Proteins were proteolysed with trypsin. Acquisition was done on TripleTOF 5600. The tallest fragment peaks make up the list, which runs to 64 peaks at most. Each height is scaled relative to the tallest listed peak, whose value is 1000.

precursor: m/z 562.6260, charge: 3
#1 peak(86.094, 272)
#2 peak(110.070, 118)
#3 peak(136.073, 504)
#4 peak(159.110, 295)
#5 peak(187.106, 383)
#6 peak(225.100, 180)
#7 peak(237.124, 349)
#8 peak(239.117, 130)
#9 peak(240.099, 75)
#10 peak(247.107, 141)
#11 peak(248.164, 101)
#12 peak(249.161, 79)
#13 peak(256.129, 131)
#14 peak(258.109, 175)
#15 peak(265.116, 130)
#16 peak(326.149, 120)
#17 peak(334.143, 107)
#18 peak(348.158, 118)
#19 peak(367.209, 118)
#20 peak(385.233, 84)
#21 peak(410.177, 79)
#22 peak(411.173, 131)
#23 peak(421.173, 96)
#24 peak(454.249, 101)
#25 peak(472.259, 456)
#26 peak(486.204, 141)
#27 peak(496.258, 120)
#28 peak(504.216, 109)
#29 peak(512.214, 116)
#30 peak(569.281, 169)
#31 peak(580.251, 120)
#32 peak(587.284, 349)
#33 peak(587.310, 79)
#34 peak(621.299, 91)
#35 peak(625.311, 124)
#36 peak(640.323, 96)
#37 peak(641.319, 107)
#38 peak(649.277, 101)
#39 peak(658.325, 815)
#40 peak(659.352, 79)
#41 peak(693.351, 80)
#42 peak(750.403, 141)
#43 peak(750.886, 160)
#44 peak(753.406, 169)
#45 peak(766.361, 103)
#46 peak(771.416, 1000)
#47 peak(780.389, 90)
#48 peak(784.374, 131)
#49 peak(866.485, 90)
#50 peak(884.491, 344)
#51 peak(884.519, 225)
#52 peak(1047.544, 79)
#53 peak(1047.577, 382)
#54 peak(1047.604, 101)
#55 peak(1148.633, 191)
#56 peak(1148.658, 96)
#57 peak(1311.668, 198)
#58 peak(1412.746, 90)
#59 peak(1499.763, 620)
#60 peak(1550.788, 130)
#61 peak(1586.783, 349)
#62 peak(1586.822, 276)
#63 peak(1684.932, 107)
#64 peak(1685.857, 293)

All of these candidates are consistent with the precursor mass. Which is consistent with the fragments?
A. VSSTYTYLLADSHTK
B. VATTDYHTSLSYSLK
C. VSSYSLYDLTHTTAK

A.

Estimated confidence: secure, 99%
Interpreted peaks: imm(L/I) = 86.094, imm(H) = 110.070, imm(Y) = 136.073, a(2) = 159.110, b(2) = 187.106, SH internal = 225.100, HT internal = 239.117, y(2) = 248.164, b(3)-H2O = 256.129, SHT internal = 326.149, y(3)-H2O = 367.209, y(3) = 385.233, ADSH internal = 411.173, y(4)-H2O = 454.249, y(4) = 472.259, y(5)-H2O = 569.281, y(5) = 587.284, b(6)-H2O = 621.299, y(6)-H2O = 640.323, y(6)-NH3 = 641.319, y(6) = 658.325, y(13)(2+) = 750.403, y(7)-H2O = 753.406, y(7) = 771.416, b(7)-H2O = 784.374, y(8)-H2O = 866.485, y(8) = 884.491, y(9) = 1047.544, y(10) = 1148.633, y(11) = 1311.668, y(12) = 1412.746, y(13) = 1499.763, y(14) = 1586.783, precursor = 1685.857